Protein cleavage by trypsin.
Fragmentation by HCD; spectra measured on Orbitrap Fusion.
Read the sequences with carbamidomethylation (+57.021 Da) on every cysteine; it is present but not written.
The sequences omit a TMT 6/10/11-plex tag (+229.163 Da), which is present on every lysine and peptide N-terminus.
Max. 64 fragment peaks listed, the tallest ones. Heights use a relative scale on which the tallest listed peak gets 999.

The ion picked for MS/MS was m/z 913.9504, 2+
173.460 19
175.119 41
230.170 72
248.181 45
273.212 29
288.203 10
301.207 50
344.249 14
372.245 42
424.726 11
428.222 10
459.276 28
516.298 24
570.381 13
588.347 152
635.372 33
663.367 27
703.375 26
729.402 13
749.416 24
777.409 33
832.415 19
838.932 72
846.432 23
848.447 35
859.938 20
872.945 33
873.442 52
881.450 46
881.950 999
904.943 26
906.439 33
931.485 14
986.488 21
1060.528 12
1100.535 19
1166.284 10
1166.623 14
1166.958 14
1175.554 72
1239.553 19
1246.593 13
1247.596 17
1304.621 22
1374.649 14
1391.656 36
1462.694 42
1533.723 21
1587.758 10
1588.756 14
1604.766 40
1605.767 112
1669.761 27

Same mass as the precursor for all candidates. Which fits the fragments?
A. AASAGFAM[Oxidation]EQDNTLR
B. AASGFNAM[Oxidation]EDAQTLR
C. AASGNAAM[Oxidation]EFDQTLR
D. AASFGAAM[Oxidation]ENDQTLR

B fits best. b and y ions that find a matching peak: 5 for A, 13 for B, 6 for C and 6 for D.

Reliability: almost certain, 99%
Ion assignments: 175.119 [y1] | 288.203 [y2] | 588.347 [y5] | 703.375 [y6] | 832.415 [y7] | 301.207 [b1] | 372.245 [b2] | 459.276 [b3] | 516.298 [b4] | 663.367 [b5] | 777.409 [b6] | 848.447 [b7] | 1239.553 [b10] | 986.488 [y9-CH4SO] | 1100.535 [y10-CH4SO] | 1247.596 [y11-CH4SO] | 1304.621 [y12-CH4SO] | 1391.656 [y13-CH4SO] | 1462.694 [y14-CH4SO] | 931.485 [b8-CH4SO] | 1060.528 [b9-CH4SO] | 1175.554 [b10-CH4SO] | 1246.593 [b11-CH4SO] | 1374.649 [b12-CH4SO] | 273.212 [a1] | 344.249 [a2] | 635.372 [a5] | 749.416 [a6] | 881.950 [precursor-CH4SO^2] | 904.943 [precursor-H2O^2] | 230.170 [whole tag]